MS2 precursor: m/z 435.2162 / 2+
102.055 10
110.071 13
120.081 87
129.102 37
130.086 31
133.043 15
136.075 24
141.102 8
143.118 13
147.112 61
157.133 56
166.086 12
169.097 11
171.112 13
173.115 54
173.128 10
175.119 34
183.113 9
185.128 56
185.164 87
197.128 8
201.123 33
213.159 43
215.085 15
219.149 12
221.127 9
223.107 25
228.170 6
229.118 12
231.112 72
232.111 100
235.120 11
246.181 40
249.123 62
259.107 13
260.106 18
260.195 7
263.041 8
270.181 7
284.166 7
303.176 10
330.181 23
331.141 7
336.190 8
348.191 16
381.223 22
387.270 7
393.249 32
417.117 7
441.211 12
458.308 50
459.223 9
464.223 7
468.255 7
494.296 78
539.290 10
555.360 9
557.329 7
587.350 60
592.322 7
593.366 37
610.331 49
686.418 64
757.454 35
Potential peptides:
1. C(+57.02)VAASPHK	0.99
Modified residues: carbamidomethylation on C1
Elemental formula: C36H60N12O11S
Theoretical neutral mass: 868.4225 Da
Mass error: -5.4 ppm
Share of listed intensity explained: 22%
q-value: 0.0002
From protein: Methylosome protein WDR77 (WDR77, Q9BQA1)
Organism: Homo sapiens
Precursor neutral mass: 868.418 Da
Termini: one end was not made by the enzyme
Residues the ladder does not order: C1-V2
Identified fragments:
H immonium 110.071
y1-H2O 129.102
y1-NH3 130.086
a1 133.043
y1 147.112
a2 232.111
b2 260.106
y2 284.166
b3 331.141
y3 381.223
y4 468.255
y5 539.290
y6-H2O 592.322
y6 610.331

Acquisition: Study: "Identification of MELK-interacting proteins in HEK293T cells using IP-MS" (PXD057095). The origin of the sample is Homo sapiens. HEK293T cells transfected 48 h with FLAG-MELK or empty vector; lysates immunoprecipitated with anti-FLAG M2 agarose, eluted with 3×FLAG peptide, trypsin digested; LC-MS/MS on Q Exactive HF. Sample conditions: strain: HEK293T; material: cell lysate; extract: anti-FLAG immunoprecipitate, 3×FLAG peptide eluate; time: 48 h after transfection. The protease used was trypsin. Mass spectrometer Q Exactive HF, fragmentation HCD.